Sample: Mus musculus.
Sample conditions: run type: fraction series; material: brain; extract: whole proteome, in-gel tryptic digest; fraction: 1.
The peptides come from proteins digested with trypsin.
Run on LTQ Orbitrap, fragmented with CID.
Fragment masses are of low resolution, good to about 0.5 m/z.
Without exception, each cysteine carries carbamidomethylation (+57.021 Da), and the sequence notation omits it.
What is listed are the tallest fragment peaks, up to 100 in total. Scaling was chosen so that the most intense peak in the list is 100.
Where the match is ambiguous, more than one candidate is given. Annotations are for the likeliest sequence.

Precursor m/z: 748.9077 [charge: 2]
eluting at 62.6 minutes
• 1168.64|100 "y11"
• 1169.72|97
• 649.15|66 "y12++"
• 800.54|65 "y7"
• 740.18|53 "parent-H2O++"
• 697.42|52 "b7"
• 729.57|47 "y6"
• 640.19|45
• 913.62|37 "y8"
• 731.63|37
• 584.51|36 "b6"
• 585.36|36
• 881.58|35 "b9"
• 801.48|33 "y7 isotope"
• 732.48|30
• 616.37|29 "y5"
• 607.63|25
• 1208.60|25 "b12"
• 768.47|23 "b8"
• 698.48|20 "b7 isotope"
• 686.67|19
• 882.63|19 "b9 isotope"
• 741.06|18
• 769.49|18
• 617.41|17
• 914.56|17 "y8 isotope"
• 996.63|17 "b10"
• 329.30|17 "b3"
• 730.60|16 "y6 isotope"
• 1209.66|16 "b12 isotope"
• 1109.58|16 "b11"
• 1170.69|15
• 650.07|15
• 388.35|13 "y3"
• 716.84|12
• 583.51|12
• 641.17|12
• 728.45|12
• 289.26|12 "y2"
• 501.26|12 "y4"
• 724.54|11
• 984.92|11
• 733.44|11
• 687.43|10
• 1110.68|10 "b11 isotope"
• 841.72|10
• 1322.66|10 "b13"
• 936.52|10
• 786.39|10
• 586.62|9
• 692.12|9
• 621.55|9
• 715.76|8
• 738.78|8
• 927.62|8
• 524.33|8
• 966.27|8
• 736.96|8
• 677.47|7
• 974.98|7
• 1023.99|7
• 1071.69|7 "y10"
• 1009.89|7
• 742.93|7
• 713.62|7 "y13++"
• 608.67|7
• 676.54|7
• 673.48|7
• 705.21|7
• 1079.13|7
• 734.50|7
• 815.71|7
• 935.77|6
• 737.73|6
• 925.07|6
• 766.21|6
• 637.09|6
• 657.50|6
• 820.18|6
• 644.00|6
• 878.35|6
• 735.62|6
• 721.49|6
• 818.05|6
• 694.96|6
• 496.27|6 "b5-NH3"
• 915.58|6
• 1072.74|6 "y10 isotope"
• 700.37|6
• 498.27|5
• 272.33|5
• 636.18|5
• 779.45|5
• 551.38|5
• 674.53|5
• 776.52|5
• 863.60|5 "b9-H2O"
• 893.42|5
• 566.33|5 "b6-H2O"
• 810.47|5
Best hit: AEQPSALALDLVNR [0.99]
Chemical formula: C64H109N19O22 | Calculated mass: 1495.7995 Da | Mass error: +0.9 ppm | Explained intensity: 51% | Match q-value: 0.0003 | Neutral mass: 1495.801 Da | Order not fixed by the main ion series: S5-A6